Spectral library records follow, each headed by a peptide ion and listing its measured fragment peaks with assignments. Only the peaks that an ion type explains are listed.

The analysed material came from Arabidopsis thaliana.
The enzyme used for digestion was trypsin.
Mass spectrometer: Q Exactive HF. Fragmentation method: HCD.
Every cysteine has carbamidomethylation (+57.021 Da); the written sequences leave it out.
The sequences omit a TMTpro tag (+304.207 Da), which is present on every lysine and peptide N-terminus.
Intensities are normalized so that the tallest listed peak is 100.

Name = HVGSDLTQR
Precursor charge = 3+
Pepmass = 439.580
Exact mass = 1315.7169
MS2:
101.07 (4.7) (immonium Q),
110.07 (100.0) (immonium H),
112.09 (8.5) (immonium R-NH3),
158.09 (10.8) (y(1)-NH3),
175.12 (60.3) (y(1)),
221.64 (26.0) (b(1)++),
230.11 (5.9) (internal-TQ),
286.15 (7.9) (y(2)-NH3),
299.68 (3.4) (b(3)++),
303.18 (4.9) (y(2)),
305.21 (51.1) (intact tag),
387.20 (4.8) (y(3)-NH3),
400.71 (6.7) (b(5)++),
404.23 (11.4) (y(3)),
414.28 (31.8) (a(1)),
442.27 (64.2) (b(1)),
517.31 (24.4) (y(4)),
632.34 (8.8) (y(5)),
719.37 (8.5) (y(6)),
758.38 (5.1) (y(7)-H2O),
776.39 (33.4) (y(7)),
875.46 (8.0) (y(8))
P(correct): 99%

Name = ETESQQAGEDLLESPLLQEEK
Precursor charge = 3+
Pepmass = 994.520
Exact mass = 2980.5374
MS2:
434.26 (50.8) (b(1)),
451.32 (87.8) (y(1)),
580.36 (80.8) (y(2)),
664.35 (97.8) (b(3)),
709.41 (100.0) (y(3)),
837.47 (65.8) (y(4)),
950.55 (55.1) (y(5)),
1007.50 (79.1) (b(6)),
1078.55 (78.7) (b(7)),
1160.70 (76.2) (y(7)),
1379.64 (51.7) (b(10))
P(correct): 99%